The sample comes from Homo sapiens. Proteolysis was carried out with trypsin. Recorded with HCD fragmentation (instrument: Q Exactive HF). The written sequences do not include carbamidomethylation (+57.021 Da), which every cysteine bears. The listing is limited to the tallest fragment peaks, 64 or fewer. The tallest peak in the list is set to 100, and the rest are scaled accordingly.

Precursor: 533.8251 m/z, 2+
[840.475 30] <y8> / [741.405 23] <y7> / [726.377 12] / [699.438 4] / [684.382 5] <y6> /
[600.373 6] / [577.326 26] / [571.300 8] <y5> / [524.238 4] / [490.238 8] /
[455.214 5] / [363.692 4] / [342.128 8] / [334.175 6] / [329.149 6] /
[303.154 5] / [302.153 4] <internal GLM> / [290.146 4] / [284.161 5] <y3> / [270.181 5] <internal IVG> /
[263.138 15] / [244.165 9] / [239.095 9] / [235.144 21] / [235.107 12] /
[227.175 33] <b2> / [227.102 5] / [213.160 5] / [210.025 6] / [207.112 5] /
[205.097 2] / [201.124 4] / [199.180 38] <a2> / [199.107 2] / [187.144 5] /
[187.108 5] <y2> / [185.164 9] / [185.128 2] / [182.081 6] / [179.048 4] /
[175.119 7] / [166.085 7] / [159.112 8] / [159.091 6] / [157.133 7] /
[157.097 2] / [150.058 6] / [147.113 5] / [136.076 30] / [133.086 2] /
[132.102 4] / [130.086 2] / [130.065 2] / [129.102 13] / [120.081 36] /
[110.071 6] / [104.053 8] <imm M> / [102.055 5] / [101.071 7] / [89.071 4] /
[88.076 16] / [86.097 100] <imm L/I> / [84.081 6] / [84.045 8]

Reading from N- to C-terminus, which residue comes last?
A, alanine.

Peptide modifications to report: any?
No, none.

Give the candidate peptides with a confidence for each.
1. LIVGLMRPPA, probability 99%

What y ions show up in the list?
y2, y3, y5, y6, y7 and y8.

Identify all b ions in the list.
b2.

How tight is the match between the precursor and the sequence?
The expected m/z is 533.8257, making the error -1.1 ppm.